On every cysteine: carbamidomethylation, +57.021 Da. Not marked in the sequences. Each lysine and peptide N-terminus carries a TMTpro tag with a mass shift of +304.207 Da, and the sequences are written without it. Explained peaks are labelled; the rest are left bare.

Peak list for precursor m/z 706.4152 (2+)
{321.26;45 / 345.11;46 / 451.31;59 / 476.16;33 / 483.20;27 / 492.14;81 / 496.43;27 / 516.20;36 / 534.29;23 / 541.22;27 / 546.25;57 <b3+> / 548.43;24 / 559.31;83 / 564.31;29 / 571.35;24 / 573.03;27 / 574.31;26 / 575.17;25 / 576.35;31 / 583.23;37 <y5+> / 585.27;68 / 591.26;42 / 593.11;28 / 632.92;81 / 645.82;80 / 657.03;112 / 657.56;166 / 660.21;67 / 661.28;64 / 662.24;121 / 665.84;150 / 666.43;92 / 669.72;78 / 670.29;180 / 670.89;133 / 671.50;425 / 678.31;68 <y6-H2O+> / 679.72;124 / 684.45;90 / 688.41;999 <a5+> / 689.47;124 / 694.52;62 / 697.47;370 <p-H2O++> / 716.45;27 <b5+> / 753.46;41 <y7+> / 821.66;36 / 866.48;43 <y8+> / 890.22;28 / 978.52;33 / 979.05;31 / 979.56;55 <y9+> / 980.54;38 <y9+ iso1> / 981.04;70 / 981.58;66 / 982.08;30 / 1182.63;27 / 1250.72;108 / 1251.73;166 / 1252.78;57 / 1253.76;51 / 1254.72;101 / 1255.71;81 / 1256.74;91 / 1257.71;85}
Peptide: GALLGLGSTYR - 0.90
Elemental formula: C57[13C]7H107N15[15N]2O18
Mass error: +0.2 ppm
Bonds covered: 5 of 10

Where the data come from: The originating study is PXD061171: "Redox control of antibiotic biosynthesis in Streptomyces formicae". The origin of the sample is Streptomyces formicae. Experimental condition: material: whole-cell biomass; medium: SFM agar; time: 5 days growth. Cleaved with trypsin. Note that the data were acquired on Orbitrap Eclipse with CID fragmentation. Expect fragment mass errors of up to 0.5 m/z.